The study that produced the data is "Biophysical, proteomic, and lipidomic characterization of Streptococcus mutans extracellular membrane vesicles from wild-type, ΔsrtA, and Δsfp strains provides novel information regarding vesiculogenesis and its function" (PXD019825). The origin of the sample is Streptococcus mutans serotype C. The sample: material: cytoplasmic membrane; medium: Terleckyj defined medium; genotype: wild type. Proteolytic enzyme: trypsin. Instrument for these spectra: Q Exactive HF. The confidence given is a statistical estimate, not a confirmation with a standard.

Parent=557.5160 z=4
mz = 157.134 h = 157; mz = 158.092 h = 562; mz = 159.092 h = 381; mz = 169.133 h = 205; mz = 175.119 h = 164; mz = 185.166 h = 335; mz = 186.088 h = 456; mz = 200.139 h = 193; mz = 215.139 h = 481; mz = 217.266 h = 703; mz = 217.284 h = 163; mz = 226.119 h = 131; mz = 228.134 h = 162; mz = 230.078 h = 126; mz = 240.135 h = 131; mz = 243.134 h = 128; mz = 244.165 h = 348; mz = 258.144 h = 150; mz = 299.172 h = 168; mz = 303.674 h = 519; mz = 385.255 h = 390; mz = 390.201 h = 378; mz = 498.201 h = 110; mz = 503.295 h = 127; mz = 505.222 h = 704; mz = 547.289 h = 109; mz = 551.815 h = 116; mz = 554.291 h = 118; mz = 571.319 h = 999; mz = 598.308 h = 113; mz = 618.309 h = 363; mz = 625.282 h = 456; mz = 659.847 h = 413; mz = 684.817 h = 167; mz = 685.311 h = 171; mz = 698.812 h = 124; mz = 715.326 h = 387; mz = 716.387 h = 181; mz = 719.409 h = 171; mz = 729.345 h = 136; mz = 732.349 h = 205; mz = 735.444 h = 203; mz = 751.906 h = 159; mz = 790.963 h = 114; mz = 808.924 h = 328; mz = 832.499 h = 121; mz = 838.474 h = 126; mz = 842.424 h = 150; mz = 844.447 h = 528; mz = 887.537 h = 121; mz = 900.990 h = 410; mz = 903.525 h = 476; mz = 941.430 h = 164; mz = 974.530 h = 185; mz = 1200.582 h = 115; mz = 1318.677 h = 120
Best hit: KFANYWMHNGFVNIDNEK, probability 90%
PTMs: none | Molecular formula: C102H143N27O28S | Error: +1.5 ppm | Intensity explained: 22% | Precursor neutral mass: 2226.035 Da | Order not shown by the fragments: K1-M7, H8-G10, N16-K18
Matched peaks: y3 = 390.201, y4 = 505.222, y5 = 618.309, y6 = 732.349, b7 = 941.430, b10^2+ = 625.282, b11^2+ = 698.812, y2-H2O = 258.144, y6-NH3 = 715.326, Imm-W = 159.092
Apparently also in the isolation window: KNLSQPVAISQLFPK, 3+, precursor 557.33. Ions: y2 = 244.165, b5 = 571.319, y6 = 719.409, b8 = 838.474, y8 = 903.525